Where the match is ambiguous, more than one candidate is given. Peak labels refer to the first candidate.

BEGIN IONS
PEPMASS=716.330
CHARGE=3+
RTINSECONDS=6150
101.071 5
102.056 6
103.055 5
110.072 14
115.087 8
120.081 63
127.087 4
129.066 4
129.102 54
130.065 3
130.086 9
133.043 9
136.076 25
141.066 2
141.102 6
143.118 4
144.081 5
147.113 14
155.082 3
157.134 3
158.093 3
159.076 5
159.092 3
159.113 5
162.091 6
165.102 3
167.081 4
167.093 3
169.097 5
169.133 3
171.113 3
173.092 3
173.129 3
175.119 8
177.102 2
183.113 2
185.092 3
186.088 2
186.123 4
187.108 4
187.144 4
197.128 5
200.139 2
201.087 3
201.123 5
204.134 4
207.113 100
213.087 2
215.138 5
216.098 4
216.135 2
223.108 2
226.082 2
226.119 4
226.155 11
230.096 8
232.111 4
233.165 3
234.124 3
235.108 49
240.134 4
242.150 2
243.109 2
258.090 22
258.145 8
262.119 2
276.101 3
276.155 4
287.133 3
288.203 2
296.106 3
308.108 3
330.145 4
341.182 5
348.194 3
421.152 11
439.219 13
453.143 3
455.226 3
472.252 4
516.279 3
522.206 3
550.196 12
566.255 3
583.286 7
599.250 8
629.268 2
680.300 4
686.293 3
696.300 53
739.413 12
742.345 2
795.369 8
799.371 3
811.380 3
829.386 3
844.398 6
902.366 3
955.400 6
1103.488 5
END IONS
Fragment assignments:
y1 +K: 147.113
y2 +E: 276.155
y3 +Y: 439.219
y4 +C[Carbamidomethyl]: 599.250
y5 +P: 696.300
y6 +V: 795.369
y7 +C[Carbamidomethyl]: 955.400
b2 +SF: 235.108
b3 +I: 348.194
y1-H2O: 129.102
y1-NH3: 130.086
y2-H2O: 258.145
a2: 207.113
VP-CO internal: 169.133
VP internal: 197.128
PK internal: 226.155
PC[Carbamidomethyl]-CO internal: 230.096
NF-CO internal: 234.124
NQ internal: 243.109
PC[Carbamidomethyl] internal: 258.090
NF internal: 262.119
FC[Carbamidomethyl] internal: 308.108
PKD internal: 341.182
PC[Carbamidomethyl]Y internal: 421.152
C[Carbamidomethyl]YE internal: 453.143
PKDN internal: 455.226
PC[Carbamidomethyl]YE internal: 550.196
PKDNQ internal: 583.286
Q immonium: 101.071
E immonium: 102.056
F immonium: 120.081
C(cam) immonium: 133.043
Y immonium: 136.076
Match: SFIPKDNQNFC[Carbamidomethyl]VPC[Carbamidomethyl]YEK isolated at M+1
Match probability: 0.90
Could also be: nothing close
PTMs: carbamidomethylation on C11 and carbamidomethylation on C14
Formula: C95H140N24O29S2
Monoisotopic mass: 2144.9659 Da
Cleavages seen: 9 of 16
Source protein: Four and a half LIM domains protein 2 (FHL2, Q14192)
Observed mass: 2145.968 Da (M+1 peak)
Order not shown by the fragments: S1-F2, P4-F10

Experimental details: Source organism: Homo sapiens. enzyme=trypsin. Spectra were acquired by HCD fragmentation.